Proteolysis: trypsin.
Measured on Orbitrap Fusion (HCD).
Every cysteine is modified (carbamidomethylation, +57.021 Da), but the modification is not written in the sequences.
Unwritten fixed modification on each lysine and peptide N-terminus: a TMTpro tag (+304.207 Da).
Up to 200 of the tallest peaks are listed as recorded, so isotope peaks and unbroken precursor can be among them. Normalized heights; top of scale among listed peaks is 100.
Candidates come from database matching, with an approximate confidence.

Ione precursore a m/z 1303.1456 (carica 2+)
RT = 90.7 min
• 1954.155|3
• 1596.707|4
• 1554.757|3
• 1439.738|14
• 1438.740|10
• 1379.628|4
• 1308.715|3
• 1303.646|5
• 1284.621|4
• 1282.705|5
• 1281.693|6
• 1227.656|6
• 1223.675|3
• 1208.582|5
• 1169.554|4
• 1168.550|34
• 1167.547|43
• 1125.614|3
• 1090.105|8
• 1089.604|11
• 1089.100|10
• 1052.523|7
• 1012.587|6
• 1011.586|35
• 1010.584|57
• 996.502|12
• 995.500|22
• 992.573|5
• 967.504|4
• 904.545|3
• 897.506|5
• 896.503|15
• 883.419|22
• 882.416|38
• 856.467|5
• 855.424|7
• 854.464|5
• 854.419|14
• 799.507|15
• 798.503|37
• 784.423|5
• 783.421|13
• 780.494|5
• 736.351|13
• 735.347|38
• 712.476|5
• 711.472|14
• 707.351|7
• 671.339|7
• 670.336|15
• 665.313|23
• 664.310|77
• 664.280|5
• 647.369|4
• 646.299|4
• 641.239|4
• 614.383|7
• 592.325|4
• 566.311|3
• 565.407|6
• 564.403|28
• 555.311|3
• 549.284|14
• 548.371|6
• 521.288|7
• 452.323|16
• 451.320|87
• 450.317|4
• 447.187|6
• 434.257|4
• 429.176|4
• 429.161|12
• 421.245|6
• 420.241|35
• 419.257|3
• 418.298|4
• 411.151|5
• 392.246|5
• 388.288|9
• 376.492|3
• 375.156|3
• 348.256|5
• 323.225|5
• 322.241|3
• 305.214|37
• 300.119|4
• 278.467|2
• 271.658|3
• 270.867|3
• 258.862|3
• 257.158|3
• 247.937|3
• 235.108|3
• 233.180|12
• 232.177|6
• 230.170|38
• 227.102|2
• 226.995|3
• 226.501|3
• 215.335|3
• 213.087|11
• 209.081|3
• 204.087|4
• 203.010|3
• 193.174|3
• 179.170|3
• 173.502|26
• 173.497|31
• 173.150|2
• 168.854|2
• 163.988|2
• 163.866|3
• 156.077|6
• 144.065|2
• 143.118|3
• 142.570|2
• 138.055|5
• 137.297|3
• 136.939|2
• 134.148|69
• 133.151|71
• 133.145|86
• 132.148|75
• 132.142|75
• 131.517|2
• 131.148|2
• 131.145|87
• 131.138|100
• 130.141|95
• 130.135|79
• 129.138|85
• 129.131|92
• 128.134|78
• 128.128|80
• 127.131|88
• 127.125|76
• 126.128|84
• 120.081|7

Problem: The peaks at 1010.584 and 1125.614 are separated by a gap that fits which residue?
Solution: gap=115.030; residue=aspartate (D); residue mass=115.027

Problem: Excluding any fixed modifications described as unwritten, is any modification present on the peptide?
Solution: No, nothing to report.

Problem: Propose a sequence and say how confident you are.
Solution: DEDAFLGDPDTDPDSFLK [0.99]

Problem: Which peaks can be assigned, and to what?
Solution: 451.320 -> y1, 564.403 -> y2, 711.472 -> y3, 798.503 -> y4, 1010.584 -> y6, 1125.614 -> y7, 1438.740 -> y10, 420.241 -> b1, 549.284 -> b2, 664.310 -> b3, 735.347 -> b4, 882.416 -> b5, 995.500 -> b6, 1052.523 -> b7, 1167.547 -> b8, 1379.628 -> b10, 780.494 -> y4-H2O, 896.503 -> y5-NH3, 992.573 -> y6-H2O, 646.299 -> b3-H2O, 392.246 -> a1, 521.288 -> a2, 707.351 -> a4, 854.419 -> a5, 967.504 -> a6, 213.087 -> int. DP, 235.108 -> int. SF, 300.119 -> int. PDS, 429.161 -> int. DPDT, 447.187 -> int. PDSF, 641.239 -> int. PDTDPD, 120.081 -> imm(F), 305.214 -> tag ion, 126.128 -> tag reporter, 127.125 -> tag reporter, 127.131 -> tag reporter, 128.128 -> tag reporter, 128.134 -> tag reporter, 129.131 -> tag reporter, 129.138 -> tag reporter, 130.135 -> tag reporter, 130.141 -> tag reporter, 131.138 -> tag reporter, 131.145 -> tag reporter, 131.148 -> tag reporter, 132.142 -> tag reporter, 132.148 -> tag reporter, 133.145 -> tag reporter, 133.151 -> tag reporter, 134.148 -> tag reporter, 421.245 -> b1 iso1, 452.323 -> y1 iso1, 565.407 -> y2 iso1, 665.313 -> b3 iso1, 712.476 -> y3 iso1, 736.351 -> b4 iso1, 799.507 -> y4 iso1, 855.424 -> a5 iso1, 883.419 -> b5 iso1, 897.506 -> y5-NH3 iso1, 996.502 -> b6 iso1, 1011.586 -> y6 iso1, 1012.587 -> y6 iso2, 1168.550 -> b8 iso1, 1169.554 -> b8 iso2, 1439.738 -> y10 iso1